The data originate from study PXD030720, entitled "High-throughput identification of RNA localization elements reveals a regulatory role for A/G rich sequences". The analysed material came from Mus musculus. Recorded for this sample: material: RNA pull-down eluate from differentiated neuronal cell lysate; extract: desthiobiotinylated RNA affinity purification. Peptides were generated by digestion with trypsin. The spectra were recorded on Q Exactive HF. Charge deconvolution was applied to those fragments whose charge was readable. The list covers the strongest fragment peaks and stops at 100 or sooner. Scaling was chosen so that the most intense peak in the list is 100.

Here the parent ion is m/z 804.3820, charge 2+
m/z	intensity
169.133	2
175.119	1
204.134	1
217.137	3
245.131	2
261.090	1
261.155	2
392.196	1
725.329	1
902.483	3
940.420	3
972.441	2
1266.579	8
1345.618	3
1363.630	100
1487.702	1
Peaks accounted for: 204.13 (y2); 261.16 (y3); 392.20 (y4); 725.33 (y7); 940.42 (y9); 1266.58 (y12); 1363.63 (y13); 245.13 (b2); 1345.62 (y13-H2O); 217.14 (a2); 261.09 (int(EM))
Sequence: IMPPTQSQFGEMGGK
Estimated probability: 99%
Elemental formula: C69H110N18O22S2; Bond coverage: 7 of 14; Source protein: Eukaryotic translation initiation factor 4 gamma 2 (Eif4g2, Q62448); Residues: 413-427; Protein's organism: Mus musculus; Neutral mass: 1606.749 Da; Order taken from the database: I1-M2, P4-Q6, S7-Q8, F9-E11, G14-K15